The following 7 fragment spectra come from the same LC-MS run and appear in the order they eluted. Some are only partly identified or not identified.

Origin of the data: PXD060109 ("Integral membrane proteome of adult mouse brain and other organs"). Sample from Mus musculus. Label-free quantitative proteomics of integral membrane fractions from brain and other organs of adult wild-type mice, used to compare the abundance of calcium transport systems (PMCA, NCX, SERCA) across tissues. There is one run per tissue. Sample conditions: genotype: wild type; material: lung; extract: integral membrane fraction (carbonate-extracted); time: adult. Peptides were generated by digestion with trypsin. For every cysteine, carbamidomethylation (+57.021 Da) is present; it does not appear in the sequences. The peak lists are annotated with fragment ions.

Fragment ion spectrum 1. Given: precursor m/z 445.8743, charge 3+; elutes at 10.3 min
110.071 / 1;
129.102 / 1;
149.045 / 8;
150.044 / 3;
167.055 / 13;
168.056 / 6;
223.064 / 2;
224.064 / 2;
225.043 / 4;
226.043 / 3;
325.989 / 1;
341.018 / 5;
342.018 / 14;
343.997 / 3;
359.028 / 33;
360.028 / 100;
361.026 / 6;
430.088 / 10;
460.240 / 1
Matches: no confident match

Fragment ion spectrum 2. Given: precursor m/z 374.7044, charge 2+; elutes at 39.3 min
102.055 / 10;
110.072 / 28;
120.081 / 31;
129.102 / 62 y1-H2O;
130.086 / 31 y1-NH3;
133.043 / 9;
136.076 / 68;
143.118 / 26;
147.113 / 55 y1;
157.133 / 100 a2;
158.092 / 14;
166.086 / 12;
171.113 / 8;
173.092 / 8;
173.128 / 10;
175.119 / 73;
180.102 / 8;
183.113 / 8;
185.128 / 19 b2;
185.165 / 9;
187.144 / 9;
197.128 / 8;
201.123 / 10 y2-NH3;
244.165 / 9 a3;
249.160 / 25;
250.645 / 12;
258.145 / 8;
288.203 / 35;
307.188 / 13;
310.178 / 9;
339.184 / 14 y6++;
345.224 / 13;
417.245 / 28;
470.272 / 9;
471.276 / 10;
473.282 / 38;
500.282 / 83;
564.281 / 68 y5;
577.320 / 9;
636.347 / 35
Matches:
  ALSMQAK 40%

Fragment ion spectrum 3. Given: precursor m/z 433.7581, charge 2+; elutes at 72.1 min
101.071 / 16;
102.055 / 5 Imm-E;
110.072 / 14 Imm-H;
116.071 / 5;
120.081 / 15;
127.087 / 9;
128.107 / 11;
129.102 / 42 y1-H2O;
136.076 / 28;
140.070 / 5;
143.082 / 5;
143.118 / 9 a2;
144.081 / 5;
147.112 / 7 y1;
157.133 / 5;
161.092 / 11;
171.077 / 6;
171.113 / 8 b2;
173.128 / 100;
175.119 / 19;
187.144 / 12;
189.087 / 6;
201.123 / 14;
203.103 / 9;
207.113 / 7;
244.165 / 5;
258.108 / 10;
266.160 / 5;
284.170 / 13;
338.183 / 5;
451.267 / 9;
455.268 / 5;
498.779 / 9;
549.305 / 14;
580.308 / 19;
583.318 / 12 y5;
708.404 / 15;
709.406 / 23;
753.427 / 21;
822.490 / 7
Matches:
  AVLHGEIK 50%
  PAKSAPAPK 5%

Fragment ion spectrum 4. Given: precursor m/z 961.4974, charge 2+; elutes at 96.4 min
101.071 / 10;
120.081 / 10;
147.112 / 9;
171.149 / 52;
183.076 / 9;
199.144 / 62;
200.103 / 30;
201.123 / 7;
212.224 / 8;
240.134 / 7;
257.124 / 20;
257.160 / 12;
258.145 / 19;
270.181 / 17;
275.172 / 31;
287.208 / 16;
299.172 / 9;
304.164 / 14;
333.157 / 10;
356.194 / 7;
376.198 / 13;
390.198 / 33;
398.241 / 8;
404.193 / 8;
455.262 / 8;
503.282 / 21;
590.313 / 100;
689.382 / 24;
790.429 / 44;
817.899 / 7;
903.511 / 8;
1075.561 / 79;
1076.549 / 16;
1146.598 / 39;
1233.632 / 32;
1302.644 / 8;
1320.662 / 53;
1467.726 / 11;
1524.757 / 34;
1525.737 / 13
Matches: unidentified

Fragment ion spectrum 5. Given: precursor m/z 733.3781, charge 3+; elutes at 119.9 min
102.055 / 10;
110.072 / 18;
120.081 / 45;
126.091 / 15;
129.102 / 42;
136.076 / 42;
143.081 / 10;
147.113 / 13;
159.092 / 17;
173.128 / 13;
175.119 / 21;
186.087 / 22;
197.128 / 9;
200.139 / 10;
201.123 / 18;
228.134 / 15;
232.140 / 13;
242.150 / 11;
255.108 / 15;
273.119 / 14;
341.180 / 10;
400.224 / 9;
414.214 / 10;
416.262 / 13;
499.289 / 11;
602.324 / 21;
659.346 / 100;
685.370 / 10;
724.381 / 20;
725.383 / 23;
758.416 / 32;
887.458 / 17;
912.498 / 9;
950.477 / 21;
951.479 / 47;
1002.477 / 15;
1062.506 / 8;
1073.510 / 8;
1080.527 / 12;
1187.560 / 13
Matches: no reliable match

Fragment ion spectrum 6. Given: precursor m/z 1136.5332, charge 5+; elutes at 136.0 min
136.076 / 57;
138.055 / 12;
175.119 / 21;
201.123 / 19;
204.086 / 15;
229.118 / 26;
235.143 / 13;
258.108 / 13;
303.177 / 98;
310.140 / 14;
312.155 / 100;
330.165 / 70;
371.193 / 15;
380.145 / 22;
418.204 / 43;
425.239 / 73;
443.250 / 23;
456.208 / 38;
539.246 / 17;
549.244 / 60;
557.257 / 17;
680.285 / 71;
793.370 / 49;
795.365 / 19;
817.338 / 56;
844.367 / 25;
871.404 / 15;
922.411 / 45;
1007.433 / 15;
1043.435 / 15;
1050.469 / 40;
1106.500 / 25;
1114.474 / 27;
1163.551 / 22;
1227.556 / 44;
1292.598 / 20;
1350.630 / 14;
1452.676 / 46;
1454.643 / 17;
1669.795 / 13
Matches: unidentified

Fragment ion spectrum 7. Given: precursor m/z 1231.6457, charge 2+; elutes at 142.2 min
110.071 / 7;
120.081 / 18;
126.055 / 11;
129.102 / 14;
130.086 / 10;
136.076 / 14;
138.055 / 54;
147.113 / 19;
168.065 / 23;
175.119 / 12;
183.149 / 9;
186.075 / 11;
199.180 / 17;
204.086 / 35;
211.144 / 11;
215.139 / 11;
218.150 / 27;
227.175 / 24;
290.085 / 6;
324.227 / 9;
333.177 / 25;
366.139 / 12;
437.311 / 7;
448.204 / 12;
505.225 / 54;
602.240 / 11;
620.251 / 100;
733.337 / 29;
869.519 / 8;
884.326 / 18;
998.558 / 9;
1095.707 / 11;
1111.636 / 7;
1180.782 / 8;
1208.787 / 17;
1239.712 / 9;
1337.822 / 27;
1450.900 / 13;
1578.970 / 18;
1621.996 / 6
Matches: no reliable match